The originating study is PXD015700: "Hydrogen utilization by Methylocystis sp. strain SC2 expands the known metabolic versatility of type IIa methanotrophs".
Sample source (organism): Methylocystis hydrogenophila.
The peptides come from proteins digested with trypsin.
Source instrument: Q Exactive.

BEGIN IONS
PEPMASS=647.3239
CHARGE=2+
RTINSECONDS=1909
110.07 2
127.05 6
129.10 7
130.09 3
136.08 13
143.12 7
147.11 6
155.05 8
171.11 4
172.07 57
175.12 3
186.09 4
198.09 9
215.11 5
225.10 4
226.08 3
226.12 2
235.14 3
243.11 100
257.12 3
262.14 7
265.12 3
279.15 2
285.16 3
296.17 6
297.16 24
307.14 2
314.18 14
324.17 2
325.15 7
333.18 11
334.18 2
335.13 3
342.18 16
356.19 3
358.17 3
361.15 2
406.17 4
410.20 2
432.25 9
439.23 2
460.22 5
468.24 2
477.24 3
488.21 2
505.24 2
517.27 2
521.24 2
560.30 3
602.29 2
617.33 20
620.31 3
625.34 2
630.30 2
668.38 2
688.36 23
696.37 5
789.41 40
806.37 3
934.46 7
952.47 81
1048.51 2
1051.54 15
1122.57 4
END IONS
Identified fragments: 147.11 = y1 +K; 262.14 = y2 +D; 333.18 = y3 +A; 432.25 = y4 +V; 560.30 = y5 +Q; 617.33 = y6 +G; 688.36 = y7 +A; 789.41 = y8 +T; 952.47 = y9 +Y; 1051.54 = y10 +V; 1122.57 = y11 +A; 172.07 = b2 +GN; 243.11 = b3 +A; 342.18 = b4 +V; 505.24 = b5 +Y; 129.10 = y1-H2O; 130.09 = y1-NH3; 934.46 = y9-H2O; 517.27 = y10-H2O^2+; 155.05 = b2-NH3; 225.10 = b3-H2O; 226.08 = b3-NH3; 324.17 = b4-H2O; 325.15 = b4-NH3; 488.21 = b5-NH3; 215.11 = a3; 314.18 = a4; 477.24 = a5; 143.12 = internal AV-CO; 171.11 = internal AV; 186.09 = internal NA; 257.12 = internal AGQ; 265.12 = internal YT; 285.16 = internal NAV; 334.18 = internal AVY; 356.19 = internal AGQV; 358.17 = internal TAGQ; 136.08 = immonium Y
ID: GNAVYTAGQVADK - 0.99
PTMs: none | Calculated monoisotopic mass: 1292.6361 Da | Explained intensity: 83% | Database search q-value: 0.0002